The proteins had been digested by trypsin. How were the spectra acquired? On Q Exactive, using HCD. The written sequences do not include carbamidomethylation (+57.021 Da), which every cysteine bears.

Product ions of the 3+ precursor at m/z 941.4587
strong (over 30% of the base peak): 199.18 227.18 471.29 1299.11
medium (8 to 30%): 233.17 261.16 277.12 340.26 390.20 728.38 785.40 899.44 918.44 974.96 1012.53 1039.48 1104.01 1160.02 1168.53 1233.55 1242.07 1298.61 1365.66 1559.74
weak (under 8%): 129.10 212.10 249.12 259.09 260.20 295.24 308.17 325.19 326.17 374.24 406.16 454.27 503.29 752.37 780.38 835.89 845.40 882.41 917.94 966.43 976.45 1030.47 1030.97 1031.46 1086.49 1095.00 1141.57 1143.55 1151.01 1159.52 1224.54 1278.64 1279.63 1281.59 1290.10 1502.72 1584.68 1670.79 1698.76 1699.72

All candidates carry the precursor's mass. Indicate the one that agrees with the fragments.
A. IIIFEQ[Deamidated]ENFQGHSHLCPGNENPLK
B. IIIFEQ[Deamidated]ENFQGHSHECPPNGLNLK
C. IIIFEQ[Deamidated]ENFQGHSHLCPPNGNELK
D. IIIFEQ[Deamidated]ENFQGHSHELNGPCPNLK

D fits best. The b and y ion matches total 18 for A, 18 for B, 17 for C and 22 for D.

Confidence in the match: fairly confident, 95%
Explained peaks:
y1-H2O	129.10
a2	199.18
int. PN	212.10
b2	227.18
int. IF-CO	233.17
int. FE-CO	249.12
int. EQ[Deamidated]	259.09
y2	260.20
int. IF	261.16
int. FE	277.12
int. PNL	325.19
b3	340.26
y3	374.24
int. IFE	390.20
int. FEQ[Deamidated]	406.16
y4-NH3	454.27
y4	471.29
int. IIFE	503.29
y6	728.38
y14++	780.38
y7	785.40
y15-NH3++	835.89
y8-NH3	882.41
y8	899.44
y16++	917.94
y16++ isotope	918.44
y17++	974.96
y9	1012.53
y18-NH3++	1030.97
y18++	1039.48
y19-H2O++	1095.00
y19++	1104.01
y10	1141.57
y20-H2O++	1159.52
y20-NH3++	1160.02
y20++	1168.53
y21-NH3++	1233.55
y21++	1242.07
y11	1278.64
y11 isotope	1279.63
y22-NH3++	1290.10
y22++	1298.61
y22++ isotope	1299.11
y12	1365.66
y13	1502.72
y14	1559.74
y15-NH3	1670.79